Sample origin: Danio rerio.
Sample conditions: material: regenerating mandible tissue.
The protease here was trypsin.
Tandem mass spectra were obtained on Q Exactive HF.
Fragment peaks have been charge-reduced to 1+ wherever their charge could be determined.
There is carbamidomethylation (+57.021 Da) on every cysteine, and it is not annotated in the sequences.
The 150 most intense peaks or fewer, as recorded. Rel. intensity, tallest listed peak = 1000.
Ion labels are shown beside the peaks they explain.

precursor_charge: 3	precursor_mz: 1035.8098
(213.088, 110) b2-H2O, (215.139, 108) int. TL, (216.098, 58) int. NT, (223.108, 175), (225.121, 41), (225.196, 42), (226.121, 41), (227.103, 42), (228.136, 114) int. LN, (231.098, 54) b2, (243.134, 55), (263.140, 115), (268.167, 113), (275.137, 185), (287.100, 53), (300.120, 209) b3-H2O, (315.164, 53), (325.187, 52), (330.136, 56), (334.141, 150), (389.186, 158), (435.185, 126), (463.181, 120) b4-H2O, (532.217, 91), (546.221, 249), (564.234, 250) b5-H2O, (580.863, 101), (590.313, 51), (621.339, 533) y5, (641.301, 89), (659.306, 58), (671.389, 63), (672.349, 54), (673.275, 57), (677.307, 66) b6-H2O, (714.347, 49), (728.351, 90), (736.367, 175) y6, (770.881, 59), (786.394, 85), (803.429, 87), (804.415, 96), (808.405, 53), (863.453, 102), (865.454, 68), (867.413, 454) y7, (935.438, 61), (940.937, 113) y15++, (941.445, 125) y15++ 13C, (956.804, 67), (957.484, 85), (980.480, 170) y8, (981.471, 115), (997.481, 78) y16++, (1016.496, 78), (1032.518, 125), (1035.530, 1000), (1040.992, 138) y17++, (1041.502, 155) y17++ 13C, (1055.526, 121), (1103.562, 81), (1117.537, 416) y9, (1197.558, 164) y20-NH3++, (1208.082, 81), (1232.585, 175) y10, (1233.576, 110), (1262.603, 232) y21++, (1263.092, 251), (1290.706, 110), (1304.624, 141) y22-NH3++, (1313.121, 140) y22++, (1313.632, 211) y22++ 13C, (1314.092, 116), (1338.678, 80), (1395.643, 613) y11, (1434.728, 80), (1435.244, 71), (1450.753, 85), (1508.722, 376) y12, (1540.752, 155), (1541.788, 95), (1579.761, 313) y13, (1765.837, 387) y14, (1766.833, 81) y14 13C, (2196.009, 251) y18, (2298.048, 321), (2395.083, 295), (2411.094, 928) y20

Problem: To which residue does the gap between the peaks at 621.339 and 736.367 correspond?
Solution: Observed difference: 115.028. Matching residue: aspartate (D). Residue mass: 115.027.

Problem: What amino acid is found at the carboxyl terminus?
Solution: Arginine [R].

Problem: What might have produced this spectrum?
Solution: ETSYTLNTDSLDWALYDHLMDFLADR, probability 99%

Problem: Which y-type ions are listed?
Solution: y5, y6, y7, y8, y9, y10, y11, y12, y13, y14, y15, y16, y17, y18, y20, y21 and y22.

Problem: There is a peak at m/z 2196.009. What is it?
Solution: Ion: y18. m/z: 2196.009. Corresponds to the last 18 residues (DSLDWALYDHLMDFLADR), charge 1+.